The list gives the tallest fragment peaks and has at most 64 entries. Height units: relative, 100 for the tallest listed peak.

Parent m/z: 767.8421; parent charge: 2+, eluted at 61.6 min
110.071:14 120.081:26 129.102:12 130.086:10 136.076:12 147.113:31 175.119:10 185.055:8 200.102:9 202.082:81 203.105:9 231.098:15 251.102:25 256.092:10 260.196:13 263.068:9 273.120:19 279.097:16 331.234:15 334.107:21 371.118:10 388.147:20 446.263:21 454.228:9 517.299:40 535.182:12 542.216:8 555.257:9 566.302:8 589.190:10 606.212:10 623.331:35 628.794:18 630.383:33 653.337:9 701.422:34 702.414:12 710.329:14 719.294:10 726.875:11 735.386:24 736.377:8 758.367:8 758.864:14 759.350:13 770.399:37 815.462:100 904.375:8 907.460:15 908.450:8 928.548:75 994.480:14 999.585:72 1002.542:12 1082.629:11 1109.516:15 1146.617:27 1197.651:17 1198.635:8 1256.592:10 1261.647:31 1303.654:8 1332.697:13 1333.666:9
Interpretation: DYFDSHFGPFFR
Match confidence: high, 99%
Modifications: none
Chemical formula: C75H91N17O19
Calculated monoisotopic mass: 1533.6677 Da
Matched intensity: 23%
Cleavages seen: 9 of 11
Neutral mass: 1533.670 Da
Ion assignments:
y1: 175.119
y4: 566.302
y5: 623.331
y6: 770.399
y7: 907.460
y7^2: 454.228
y8: 994.480
y9: 1109.516
y9^2: 555.257
y10: 1256.592
y10^2: 628.794
y11^2: 710.329
b2: 279.097
a2: 251.102
immonium H: 110.071
immonium F: 120.081
immonium Y: 136.076
Probably co-isolated: SNADM[Oxidation]ALNALADALK/2 at m/z 767.38, with y1 147.113, b2 202.082, y2 260.196, b3 273.120, y3 331.234, b4 388.147, y4 446.263, y5 517.299, b5 535.182, y6 630.383, y7 701.422, y8 815.462, y9 928.548, y10 999.585, y11 1146.617, y12 1261.647

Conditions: Sample: Scophthalmus maximus. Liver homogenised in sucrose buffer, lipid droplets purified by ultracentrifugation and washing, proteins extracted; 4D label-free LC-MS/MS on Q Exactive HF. Conditions of this sample: material: liver lipid droplets; time: 48 hours post-injection; treatment: PBS injection (control). The protease here was trypsin. Spectra were recorded on Q Exactive HF using HCD fragmentation.